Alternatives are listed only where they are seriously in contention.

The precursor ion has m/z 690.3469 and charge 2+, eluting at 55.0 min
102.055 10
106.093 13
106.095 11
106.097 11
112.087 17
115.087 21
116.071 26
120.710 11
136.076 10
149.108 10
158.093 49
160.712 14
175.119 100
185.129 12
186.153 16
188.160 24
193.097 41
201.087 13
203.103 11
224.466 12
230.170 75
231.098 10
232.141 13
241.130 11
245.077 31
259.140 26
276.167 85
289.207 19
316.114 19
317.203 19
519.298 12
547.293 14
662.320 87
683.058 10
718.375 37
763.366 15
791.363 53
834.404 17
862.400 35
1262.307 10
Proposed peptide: [+229.1629]-STEDEAIETR (0.99)
Molecular formula: C53[13C]4H95N14[15N]O24; Calculated mass: 1378.6779 Da; Mass error: +1.0 ppm; Backbone bonds with an ion: 7 of 9; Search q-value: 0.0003; Specificity: one end was not made by the enzyme
Marked peaks:
175.119  y1+
662.320  b4+
276.167  y2+
230.170  intact tag
791.363  b5+
158.093  y1-NH3+
718.375  y6+
862.400  b6+
245.077  internal-ED
259.140  y2-NH3+
317.203  b1+
289.207  a1+
316.114  internal-DEA
112.087  immonium R-NH3
834.404  a6+
763.366  a5+
547.293  b3+
201.087  internal-EA
185.129  internal-AI
519.298  a3+
203.103  internal-TE-CO
102.055  immonium E
231.098  internal-TE

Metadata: The sample was obtained from Drosophila melanogaster. Recorded for this sample: material: whole embryos; time: 3-5 h after egg laying (post-MZT); extract: iPOND streptavidin pull-down of EdU-labelled nascent chromatin; multiplexed conditions: EdU pulse and thymidine chase replicates. Digestion enzyme: trypsin. Acquired with HCD fragmentation.